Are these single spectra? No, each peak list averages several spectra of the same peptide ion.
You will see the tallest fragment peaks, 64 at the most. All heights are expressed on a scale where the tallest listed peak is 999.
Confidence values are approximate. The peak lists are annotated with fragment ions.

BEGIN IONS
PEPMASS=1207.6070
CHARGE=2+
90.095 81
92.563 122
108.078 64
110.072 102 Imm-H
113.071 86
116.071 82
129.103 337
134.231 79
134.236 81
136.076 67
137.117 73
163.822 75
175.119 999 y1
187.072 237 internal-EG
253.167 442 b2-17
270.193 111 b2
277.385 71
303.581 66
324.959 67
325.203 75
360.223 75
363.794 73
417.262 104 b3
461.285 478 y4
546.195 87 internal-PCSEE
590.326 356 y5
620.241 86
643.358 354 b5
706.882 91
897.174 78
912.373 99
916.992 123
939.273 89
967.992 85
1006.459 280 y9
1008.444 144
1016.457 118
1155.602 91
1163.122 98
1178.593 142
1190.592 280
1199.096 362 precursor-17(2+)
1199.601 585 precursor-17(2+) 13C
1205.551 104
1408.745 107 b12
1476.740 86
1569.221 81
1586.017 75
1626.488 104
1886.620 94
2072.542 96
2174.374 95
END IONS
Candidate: IRFPEHC[+57.0215]GIGIKPCSEEGTKR
Estimated probability: 90%
Alternatives: none found
Intensity explained: 55% | Species: Escherichia coli | Residues the ladder does not order: I1-R2, P4-E5, H6-K12, P13-E16, G18-K20

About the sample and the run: The sample was obtained from Escherichia coli. Method used for fragmentation: HCD.